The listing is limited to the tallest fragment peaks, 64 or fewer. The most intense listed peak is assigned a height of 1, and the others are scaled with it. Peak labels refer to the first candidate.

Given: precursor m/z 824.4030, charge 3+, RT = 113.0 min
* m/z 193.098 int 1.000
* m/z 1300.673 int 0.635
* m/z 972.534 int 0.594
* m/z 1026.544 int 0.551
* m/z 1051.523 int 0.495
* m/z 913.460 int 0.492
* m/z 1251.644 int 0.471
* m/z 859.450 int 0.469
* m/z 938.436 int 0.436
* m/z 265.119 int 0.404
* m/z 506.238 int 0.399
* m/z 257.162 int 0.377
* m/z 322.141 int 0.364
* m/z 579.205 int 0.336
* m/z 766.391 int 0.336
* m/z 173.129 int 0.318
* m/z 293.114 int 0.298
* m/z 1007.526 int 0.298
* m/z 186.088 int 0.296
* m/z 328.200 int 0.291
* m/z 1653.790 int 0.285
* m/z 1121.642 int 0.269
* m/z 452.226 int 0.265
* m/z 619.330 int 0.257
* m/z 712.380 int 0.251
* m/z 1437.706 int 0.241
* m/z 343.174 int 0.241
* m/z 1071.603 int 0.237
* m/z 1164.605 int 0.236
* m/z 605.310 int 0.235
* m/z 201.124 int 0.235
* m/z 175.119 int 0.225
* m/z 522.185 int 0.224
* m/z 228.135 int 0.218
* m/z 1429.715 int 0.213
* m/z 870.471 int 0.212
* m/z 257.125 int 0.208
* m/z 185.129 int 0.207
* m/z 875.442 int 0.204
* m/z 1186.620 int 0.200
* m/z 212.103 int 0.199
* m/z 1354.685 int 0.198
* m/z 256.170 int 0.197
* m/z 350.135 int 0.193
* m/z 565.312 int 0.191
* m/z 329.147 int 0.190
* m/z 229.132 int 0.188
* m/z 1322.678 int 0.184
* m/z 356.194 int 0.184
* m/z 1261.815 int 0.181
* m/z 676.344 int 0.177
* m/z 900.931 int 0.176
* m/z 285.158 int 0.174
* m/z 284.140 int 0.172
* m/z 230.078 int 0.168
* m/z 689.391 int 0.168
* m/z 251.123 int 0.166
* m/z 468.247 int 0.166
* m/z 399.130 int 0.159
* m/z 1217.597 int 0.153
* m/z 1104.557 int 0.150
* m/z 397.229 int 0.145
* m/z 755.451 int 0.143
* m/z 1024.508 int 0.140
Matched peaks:
b(3) 186.088
AGV internal 228.135
a(4) 257.162
b(4) 285.158
SSF internal 322.141
a(5) 328.200
b(5) 356.194
y(4) 468.247
y(5) 605.310
y(6) 676.344
y(16) 2+ 900.931
y(8) 938.436
y(9) 1051.523
y(10) 1164.605
y(11) 1251.644
y(12) 1322.678
y(13) 1437.706
y(15) 1653.790
ID: GAGVALAMFN[+0.9840]TDASIIDFAHSSFK [95%]
Modified residues: deamidation on N10
Molecular formula: C111H167N27O35S
Intensity explained: 28%
Bond coverage: 14 of 23
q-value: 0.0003
Observed mass: 2470.187 Da
Order taken from the database: G1-G3, L6-M8, N10-T11, D17-F18, S21-K24

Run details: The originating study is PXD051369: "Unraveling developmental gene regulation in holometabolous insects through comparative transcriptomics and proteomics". Sample origin: Bombyx mori. Sample conditions: material: whole animal; time: pupa, day 3 post-pupation; stage: pupa. Protein digestion was performed with trypsin. The instrument in this experiment was Orbitrap Exploris 480; ions were fragmented by HCD.